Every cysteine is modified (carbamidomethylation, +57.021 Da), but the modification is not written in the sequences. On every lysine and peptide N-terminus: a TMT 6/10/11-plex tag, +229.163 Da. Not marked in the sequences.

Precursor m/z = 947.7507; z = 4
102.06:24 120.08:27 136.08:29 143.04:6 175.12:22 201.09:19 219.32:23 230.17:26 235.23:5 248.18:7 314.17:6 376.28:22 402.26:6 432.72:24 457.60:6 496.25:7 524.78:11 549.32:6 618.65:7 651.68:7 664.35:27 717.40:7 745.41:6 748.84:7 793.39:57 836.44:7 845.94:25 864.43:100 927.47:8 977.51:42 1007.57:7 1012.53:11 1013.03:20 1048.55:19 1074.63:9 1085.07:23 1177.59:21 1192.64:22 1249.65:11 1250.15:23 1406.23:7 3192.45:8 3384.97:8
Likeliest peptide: TAFDEAIAELDTLNEESYKDSTLIMQLLR - fairly high
Mods: only the fixed ones; Elemental formula: C161[13C]8H273N37[15N]2O56S; Theoretical neutral mass: 3786.9643 Da; Bond coverage: 12 of 28; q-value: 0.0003; Organism: Homo sapiens; Order not fixed by the main ion series: T1-A2, D11-L13, N14-D20, S21-L28
Assigned peaks:
102.06 24 Imm-E
120.08 27 Imm-F
136.08 29 Imm-Y
143.04 6 unassigned
175.12 22 y1
201.09 19 int EA
219.32 23 unassigned
230.17 26 cleaved tag
235.23 5 unassigned
248.18 7 unassigned
314.17 6 int EAI
376.28 22 unassigned
402.26 6 b2
432.72 24 unassigned
457.60 6 unassigned
496.25 7 unassigned
524.78 11 unassigned
549.32 6 b3
618.65 7 unassigned
651.68 7 unassigned
664.35 27 b4
717.40 7 unassigned
745.41 6 unassigned
748.84 7 unassigned
793.39 57 b5
836.44 7 a6
845.94 25 unassigned
864.43 100 b6
927.47 8 unassigned
977.51 42 b7
1007.57 7 unassigned
1012.53 11 unassigned
1013.03 20 unassigned
1048.55 19 b8
1074.63 9 y9
1085.07 23 y16++
1177.59 21 b9
1192.64 22 unassigned
1249.65 11 y19++
1250.15 23 y19++ isotope
1406.23 7 y22++
3192.45 8 unassigned
3384.97 8 unassigned

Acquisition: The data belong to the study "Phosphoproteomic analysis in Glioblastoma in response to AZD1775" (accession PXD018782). The sample was prepared from Homo sapiens. The protease used was trypsin. The experiment used HCD for fragmentation.